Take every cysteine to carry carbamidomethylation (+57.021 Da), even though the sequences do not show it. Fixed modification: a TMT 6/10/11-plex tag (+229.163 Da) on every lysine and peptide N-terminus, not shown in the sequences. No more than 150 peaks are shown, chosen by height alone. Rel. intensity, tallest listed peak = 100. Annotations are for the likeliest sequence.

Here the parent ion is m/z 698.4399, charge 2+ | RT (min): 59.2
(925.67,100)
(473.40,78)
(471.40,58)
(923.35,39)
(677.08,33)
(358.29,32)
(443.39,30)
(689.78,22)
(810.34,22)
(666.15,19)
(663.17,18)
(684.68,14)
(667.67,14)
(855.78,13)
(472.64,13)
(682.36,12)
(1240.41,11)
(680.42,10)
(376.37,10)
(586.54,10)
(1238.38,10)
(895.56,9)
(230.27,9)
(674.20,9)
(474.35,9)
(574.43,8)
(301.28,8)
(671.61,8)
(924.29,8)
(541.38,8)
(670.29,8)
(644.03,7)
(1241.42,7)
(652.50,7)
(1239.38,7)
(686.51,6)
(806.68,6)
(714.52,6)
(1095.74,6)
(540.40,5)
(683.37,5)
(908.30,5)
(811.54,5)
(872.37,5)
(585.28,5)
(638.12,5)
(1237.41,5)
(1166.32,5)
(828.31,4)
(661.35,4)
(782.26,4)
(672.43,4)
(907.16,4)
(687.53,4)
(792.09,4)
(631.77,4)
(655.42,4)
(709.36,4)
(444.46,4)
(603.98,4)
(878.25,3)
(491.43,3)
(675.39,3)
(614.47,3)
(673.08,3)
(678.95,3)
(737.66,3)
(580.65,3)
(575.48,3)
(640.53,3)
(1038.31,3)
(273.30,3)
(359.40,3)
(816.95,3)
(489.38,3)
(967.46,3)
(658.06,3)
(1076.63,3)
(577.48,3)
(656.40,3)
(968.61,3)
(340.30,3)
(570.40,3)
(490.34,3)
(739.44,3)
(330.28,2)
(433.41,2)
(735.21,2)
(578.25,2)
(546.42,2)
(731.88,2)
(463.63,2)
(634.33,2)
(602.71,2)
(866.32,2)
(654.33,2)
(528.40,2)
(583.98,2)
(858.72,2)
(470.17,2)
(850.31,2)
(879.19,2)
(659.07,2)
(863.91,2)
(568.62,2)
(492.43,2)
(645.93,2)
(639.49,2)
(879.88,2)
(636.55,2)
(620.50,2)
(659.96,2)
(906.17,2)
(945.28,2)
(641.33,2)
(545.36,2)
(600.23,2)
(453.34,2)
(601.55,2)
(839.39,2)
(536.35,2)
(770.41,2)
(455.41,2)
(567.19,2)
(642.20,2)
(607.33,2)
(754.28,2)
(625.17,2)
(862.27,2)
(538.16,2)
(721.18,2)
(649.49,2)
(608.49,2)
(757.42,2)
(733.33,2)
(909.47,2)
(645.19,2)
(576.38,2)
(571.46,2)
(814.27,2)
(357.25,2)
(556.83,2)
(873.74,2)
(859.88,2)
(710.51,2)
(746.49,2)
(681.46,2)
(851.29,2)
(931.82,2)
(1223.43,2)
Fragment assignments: y_1 +K (376.37), y_2 +P (473.40), y_3 +I (586.54), y_4 +Q (714.52), y_6 +PN (925.67), y_8 +GI (1095.74), b_1 +A (301.28), b_2 +G (358.29), b_3 +I (471.40), b_5 +PN (682.36), b_2-H2O (340.30), a_1 (273.30), a_2 (330.28), a_3 (443.39), p-H2O^2 (689.78), y_2 13C (474.35), b_5 13C (683.37)
Suggested sequence: AGIPNQIPK, confident, 99%
Theoretical neutral mass: 1394.8651 Da | Mass error: +0.1 ppm | From protein: FRAS1-related extracellular matrix protein 1 (FREM1, Q5H8C1) | Order not shown by the fragments: P4-N5

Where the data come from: Sample from Homo sapiens. Experimental condition: run type: fraction series; material: hiPSC-derived pancreatic endocrine cells and adult pancreatic islets (mixed in TMT pool); extract: basic pH reversed-phase peptide fraction. Enzyme used for proteolysis: trypsin. The mass spectrometer used was Orbitrap Fusion, with CID as the fragmentation method. Fragment masses are of low resolution, good to about 0.5 m/z.